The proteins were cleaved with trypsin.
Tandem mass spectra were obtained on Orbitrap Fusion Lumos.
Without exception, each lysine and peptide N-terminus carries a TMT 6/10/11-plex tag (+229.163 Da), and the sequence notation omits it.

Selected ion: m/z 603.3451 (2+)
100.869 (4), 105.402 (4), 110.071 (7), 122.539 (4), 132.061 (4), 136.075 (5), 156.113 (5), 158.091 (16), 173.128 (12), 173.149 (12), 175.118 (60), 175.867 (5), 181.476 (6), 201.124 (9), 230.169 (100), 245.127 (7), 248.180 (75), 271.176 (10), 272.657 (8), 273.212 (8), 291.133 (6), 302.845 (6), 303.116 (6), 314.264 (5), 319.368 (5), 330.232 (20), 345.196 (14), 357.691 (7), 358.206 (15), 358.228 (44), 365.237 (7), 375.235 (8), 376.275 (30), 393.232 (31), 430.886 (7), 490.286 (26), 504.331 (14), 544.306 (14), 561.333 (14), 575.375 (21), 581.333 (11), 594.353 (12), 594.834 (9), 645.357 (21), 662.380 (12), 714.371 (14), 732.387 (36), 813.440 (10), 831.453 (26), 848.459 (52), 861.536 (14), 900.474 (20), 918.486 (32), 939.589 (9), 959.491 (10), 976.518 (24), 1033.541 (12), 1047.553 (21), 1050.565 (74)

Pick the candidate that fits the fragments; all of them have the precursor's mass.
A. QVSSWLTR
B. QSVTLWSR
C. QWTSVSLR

Choice C (QWTSVSLR). b and y ion matches: 3 for A, 3 for B and 11 for C.

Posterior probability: 99%
Labelled peaks: 230.169 [tag ion]; 175.118 [y1+]; 848.459 [y7+]; 358.228 [b1+]; 732.387 [b4+]; 918.486 [b6+]; 831.453 [b5+]; 645.357 [b3+]; 330.232 [a1+]; 900.474 [b6-H2O+]; 158.091 [y1-NH3+]; 358.206 [y3-NH3+]; 714.371 [b4-H2O+]; 544.306 [b2+]; 561.333 [y5+]; 662.380 [y6+]; 173.128 [int. SL-CO]; 813.440 [b5-H2O+]; 271.176 [y2-NH3+]; 594.834 [precursor-NH3++]; 201.124 [int. SL]; 272.657 [y5-NH3++]; 375.235 [y3+]